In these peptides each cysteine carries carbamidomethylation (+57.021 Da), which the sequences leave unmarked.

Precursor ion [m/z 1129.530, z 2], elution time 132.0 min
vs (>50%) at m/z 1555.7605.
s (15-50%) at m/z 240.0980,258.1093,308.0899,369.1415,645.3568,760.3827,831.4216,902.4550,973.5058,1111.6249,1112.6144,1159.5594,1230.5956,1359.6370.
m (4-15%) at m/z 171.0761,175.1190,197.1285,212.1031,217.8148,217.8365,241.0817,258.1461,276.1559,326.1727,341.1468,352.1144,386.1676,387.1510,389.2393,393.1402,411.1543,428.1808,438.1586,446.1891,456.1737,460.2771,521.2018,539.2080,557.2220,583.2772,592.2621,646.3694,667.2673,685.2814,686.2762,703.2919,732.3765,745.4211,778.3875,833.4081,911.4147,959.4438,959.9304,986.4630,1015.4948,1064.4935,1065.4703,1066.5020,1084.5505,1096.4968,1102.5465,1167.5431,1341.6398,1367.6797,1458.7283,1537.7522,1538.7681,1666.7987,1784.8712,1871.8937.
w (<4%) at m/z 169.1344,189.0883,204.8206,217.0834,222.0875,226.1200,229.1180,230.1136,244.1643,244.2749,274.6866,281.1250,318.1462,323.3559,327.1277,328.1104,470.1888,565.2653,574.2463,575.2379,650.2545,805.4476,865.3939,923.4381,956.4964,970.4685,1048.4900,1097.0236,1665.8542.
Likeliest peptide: EQESTQPVEAGEAAADGQAIEK
Estimated probability: 0.99
Modified residues: none
Calculated monoisotopic mass: 2257.0346 Da
Backbone bonds with an ion: 18 of 21
Peaks accounted for:
  169.1344 int PV-CO
  171.0761 int ST-H2O
  189.0883 int ST
  197.1285 int PV
  217.0834 int ES
  226.1200 int QP
  229.1180 int VE
  230.1136 a2
  240.0980 b2-H2O
  241.0817 b2-NH3
  258.1093 b2
  258.1461 y2-H2O
  276.1559 y2
  326.1727 int PVE
  369.1415 b3-H2O
  387.1510 b3
  389.2393 y3
  446.1891 int QEST
  456.1737 b4-H2O
  460.2771 y4
  557.2220 b5-H2O
  575.2379 b5
  583.2772 int PVEAGE
  645.3568 y6
  685.2814 b6-H2O
  703.2919 b6
  760.3827 y7
  778.3875 y16(2+)
  831.4216 y8
  833.4081 y17-H2O(2+)
  902.4550 y9
  973.5058 y10
  1102.5465 y11
  1159.5594 y12
  1230.5956 y13
  1341.6398 y14-H2O
  1359.6370 y14
  1458.7283 y15
  1537.7522 y16-H2O
  1538.7681 y16-H2O iso1
  1555.7605 y16
  1666.7987 y17-NH3
  1784.8712 y18
  1871.8937 y19

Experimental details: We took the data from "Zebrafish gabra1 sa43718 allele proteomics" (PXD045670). Sampled organism(s): Danio rerio. Sample conditions: material: whole brain homogenate. Protease: trypsin. Spectra were acquired on Q Exactive.